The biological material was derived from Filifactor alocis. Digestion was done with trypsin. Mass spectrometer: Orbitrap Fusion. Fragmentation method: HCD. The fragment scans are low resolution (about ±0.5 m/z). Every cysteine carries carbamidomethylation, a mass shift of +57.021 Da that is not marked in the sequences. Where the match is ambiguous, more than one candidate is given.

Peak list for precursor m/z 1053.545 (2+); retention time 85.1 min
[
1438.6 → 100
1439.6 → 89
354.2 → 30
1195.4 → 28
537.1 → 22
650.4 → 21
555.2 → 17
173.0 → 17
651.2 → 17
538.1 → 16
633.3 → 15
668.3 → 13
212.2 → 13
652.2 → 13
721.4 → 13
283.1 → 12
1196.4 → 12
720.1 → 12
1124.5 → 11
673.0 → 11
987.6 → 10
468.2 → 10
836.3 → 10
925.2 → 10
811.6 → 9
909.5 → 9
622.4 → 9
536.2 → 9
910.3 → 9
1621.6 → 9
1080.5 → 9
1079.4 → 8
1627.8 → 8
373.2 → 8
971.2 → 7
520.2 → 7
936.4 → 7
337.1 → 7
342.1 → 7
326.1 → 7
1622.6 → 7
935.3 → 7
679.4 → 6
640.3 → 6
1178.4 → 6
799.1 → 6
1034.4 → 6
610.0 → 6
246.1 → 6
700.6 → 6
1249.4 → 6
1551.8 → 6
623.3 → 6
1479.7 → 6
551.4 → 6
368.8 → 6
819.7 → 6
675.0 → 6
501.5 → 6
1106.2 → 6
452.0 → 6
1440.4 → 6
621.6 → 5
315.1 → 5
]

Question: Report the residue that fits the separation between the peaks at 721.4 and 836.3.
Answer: The spacing comes out at 114.9. That corresponds to aspartate (D), residue mass 115.0.

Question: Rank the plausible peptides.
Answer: NPAANSIPCFVVDAVVHAPK
Estimated confidence: 99%

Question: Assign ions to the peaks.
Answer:
- y3, 315.1
- y5, 551.4
- y6, 650.4
- y7, 721.4
- y8, 836.3
- y13++, 720.1
- y14, 1551.8
- b2, 212.2
- b3, 283.1
- b4, 354.2
- b5, 468.2
- b6, 555.2
- b7, 668.3
- y6-NH3, 633.3
- y19-H2O++, 987.6
- b4-NH3, 337.1
- b6-H2O, 537.1
- a4, 326.1
- a7, 640.3
- y13 or b14-H2O, 1438.6

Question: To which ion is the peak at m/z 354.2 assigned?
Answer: Ion b4 is the peak at m/z 354.2: the first 4 residues (NPAA), charge 1+.

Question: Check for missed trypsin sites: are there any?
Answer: Zero.